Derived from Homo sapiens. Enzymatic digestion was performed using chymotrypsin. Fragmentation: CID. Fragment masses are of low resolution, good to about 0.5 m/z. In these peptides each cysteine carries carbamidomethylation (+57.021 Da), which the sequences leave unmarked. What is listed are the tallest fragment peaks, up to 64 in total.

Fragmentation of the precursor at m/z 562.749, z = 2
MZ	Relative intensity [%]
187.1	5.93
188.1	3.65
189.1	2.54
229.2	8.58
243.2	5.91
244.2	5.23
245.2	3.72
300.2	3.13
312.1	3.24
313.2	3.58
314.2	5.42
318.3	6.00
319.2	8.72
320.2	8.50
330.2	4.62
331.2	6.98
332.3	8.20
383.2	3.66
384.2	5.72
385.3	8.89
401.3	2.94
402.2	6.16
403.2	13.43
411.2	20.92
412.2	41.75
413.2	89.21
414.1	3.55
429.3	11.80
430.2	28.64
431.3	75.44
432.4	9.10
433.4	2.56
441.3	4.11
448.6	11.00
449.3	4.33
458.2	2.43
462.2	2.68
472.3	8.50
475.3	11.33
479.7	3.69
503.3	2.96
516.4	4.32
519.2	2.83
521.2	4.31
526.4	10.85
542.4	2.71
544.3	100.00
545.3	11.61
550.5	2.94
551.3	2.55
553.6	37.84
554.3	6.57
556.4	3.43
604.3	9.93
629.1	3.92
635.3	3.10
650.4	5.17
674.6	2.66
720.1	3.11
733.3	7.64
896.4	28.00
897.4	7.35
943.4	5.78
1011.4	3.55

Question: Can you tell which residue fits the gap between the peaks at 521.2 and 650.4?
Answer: Gap 129.2: glutamate (E), residue mass 129.0.

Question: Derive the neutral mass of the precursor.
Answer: From (m/z − 1.00728) × 2 we get 1123.483 Da.

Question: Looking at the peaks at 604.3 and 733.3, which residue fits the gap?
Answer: The match is glutamate (E): gap 129.0, residue mass 129.0.

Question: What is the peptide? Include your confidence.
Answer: LDYEEGHVY (99%)

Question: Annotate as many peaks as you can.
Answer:
- 229.2: b(2)
- 448.6: y(7)(2+)
- 472.3: b(8)(2+)
- 475.3: y(4)
- 503.3: b(4)-H2O
- 521.2: b(4)
- 553.6: p-H2O(2+)
- 604.3: y(5)
- 650.4: b(5)
- 733.3: y(6)
- 896.4: y(7)
- 897.4: y(7) 13C
- 943.4: b(8)
- 1011.4: y(8)

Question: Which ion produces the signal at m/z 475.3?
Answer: Peak at m/z 475.3, assigned y(4): the last 4 residues (GHVY), charge 1+.